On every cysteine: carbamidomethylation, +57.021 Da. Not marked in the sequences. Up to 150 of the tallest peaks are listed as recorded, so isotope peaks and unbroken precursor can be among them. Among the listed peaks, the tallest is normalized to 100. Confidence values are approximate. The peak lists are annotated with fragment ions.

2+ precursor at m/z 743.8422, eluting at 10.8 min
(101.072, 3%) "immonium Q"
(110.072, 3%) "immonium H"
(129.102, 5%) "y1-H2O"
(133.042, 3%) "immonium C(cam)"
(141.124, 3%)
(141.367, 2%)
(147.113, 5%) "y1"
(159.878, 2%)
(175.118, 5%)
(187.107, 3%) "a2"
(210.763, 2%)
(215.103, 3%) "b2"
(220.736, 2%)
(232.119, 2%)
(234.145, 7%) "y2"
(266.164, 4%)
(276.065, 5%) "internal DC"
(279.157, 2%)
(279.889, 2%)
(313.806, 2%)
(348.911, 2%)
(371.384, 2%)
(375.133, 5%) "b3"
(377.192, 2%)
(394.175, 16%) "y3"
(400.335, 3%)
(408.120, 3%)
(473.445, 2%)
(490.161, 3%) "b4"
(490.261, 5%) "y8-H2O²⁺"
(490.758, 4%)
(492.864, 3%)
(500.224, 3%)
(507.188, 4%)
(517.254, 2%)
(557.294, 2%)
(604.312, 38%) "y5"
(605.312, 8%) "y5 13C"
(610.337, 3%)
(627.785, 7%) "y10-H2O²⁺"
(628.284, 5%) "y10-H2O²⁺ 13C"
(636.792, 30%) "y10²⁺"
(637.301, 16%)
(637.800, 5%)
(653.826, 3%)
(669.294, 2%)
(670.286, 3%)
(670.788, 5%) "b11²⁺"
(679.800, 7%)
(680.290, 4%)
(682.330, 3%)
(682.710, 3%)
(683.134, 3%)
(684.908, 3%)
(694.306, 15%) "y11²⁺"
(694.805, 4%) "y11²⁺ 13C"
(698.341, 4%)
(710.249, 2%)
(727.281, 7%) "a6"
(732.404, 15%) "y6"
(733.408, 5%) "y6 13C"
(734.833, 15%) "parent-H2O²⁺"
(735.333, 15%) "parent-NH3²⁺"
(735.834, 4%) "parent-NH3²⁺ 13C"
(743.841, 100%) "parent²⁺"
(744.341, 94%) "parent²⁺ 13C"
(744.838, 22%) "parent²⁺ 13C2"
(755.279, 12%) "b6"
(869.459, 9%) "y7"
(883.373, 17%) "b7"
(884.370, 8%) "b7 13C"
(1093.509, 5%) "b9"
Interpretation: VDCDQHKPLCSK
P(correct): 0.99
Other candidates: none close
Chemical formula: C60H99N19O21S2
Mass error: -0.4 ppm
Explained intensity: 80%
Cleavages seen: 10 of 11
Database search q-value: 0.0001
Protein match: protein disulfide-isomerase (AXG93_763s1270, A0A176WRD3)
Measured neutral mass: 1485.670 Da
Order not shown by the fragments: P8-L9

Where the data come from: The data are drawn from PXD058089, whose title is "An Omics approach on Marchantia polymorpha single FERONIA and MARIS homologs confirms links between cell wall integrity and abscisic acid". The sample material stems from Marchantia polymorpha. Sample details: run type: fraction series; material: thallus with rhizoids; pooled conditions: Tak-1, Tak-2, Mpfer-1, Mpmri-1; extract: strong cation exchange fractionation; fraction: SCX fraction 7. Proteins were digested with trypsin. The instrument was Q Exactive Plus, and the fragmentation method was HCD.